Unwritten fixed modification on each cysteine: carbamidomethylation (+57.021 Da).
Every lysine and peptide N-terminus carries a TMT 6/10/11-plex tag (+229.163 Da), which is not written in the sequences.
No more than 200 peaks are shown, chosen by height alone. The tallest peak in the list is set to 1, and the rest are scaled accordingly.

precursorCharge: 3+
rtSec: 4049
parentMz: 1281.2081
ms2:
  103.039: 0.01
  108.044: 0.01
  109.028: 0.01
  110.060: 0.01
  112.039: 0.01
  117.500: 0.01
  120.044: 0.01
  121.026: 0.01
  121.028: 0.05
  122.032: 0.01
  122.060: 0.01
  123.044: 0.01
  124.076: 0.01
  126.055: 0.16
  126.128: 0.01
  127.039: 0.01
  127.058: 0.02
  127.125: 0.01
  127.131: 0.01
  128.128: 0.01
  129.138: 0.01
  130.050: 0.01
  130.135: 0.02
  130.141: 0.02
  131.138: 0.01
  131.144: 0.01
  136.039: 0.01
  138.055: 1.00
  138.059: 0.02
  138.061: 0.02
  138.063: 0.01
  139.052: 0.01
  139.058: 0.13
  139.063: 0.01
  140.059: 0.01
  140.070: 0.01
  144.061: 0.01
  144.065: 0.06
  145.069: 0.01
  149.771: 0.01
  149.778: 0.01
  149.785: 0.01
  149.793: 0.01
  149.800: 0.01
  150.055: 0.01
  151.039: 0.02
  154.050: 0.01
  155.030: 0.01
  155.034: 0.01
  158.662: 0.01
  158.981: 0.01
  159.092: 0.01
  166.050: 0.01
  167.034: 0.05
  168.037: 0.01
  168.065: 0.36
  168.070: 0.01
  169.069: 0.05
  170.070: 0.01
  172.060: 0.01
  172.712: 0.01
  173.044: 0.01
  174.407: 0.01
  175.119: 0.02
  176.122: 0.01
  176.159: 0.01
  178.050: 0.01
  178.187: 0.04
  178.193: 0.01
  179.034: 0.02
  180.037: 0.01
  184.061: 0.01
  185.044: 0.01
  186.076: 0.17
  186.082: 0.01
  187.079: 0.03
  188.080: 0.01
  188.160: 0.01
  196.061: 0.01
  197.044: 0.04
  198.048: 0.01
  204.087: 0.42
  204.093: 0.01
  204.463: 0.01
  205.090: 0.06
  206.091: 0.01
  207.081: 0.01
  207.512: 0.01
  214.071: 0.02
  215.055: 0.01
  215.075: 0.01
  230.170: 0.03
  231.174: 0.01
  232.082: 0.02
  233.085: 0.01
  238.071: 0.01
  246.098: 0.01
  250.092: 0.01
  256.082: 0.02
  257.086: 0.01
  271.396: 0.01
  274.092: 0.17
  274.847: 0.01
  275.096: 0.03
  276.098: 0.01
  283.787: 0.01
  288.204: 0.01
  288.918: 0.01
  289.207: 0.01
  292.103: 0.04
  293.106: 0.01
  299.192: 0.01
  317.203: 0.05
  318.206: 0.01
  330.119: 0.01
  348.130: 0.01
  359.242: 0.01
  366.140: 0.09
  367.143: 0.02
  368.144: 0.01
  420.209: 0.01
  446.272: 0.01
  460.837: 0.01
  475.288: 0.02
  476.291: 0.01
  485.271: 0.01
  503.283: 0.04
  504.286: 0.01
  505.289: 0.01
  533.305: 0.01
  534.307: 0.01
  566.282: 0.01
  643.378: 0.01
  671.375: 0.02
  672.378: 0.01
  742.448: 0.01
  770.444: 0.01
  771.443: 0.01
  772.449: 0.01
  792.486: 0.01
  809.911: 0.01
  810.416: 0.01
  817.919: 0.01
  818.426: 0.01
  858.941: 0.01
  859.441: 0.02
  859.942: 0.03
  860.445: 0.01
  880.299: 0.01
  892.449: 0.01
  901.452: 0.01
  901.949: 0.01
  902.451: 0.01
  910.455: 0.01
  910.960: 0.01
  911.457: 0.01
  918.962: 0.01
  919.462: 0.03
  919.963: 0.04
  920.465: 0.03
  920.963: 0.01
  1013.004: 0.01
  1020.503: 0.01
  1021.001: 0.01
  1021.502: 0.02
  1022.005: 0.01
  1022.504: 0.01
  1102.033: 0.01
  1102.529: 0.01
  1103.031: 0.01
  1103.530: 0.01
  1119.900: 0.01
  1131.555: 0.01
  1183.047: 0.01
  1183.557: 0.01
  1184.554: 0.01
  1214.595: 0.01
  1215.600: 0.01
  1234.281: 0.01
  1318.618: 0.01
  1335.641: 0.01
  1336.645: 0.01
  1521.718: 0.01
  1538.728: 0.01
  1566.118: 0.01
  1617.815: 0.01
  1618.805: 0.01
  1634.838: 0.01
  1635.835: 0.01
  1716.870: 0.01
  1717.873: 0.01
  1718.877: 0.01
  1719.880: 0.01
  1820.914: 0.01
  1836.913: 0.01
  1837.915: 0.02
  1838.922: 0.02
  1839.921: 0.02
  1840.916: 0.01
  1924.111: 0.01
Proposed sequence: unknown

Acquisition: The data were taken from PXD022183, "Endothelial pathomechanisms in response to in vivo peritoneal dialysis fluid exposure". The material is from Homo sapiens. Digest: trypsin. Fragmentation by HCD; spectra measured on Q Exactive.